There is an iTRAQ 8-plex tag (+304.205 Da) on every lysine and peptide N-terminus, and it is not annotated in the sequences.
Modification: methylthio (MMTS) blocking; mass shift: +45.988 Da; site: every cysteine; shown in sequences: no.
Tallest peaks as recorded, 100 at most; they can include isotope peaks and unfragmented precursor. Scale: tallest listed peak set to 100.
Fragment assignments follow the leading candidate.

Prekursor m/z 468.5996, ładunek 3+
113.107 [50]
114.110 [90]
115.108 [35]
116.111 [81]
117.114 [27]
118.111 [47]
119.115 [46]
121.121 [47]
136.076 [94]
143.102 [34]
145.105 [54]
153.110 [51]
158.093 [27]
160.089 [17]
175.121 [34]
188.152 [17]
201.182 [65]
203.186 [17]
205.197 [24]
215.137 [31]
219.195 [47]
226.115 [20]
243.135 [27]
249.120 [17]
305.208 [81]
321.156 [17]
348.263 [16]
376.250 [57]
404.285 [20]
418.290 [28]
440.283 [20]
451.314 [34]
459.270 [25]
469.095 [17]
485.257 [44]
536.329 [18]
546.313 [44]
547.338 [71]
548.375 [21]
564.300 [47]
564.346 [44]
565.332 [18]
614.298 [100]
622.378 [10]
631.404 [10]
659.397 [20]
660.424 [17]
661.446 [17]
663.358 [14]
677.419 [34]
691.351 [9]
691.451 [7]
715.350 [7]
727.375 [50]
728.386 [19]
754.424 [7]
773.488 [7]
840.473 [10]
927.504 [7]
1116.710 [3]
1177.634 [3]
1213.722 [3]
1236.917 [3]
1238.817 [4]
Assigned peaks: 175.121 -> y_1 +R, 485.257 -> y_3 +FY, 243.135 -> y_3++, 614.298 -> y_4 +E, 727.375 -> y_5 +L, 840.473 -> y_6 +I, 927.504 -> y_7 +S, 376.250 -> b_1 +A, 677.419 -> b_4 +TSI, 158.093 -> y_1-NH3, 321.156 -> y_2-NH3, 546.313 -> b_3-H2O, 659.397 -> b_4-H2O, 348.263 -> a_1, 536.329 -> a_3, 136.076 -> immonium Y, 113.107 -> tag reporter, 114.110 -> tag reporter, 115.108 -> tag reporter, 116.111 -> tag reporter, 117.114 -> tag reporter, 118.111 -> tag reporter, 119.115 -> tag reporter, 121.121 -> tag reporter
Matches:
1) ATSILEFYR (near certain)
Mods: only the fixed ones
Precursor mass error: +0.5 ppm
Matched intensity: 52%
Organism: Homo sapiens
Residues the ladder does not order: F7-Y8

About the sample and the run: Material from Homo sapiens was analysed. Sample details: strain: Calu-3; material: cells. Proteolysis was carried out with trypsin. Measurements were performed with TripleTOF 5600 as the instrument.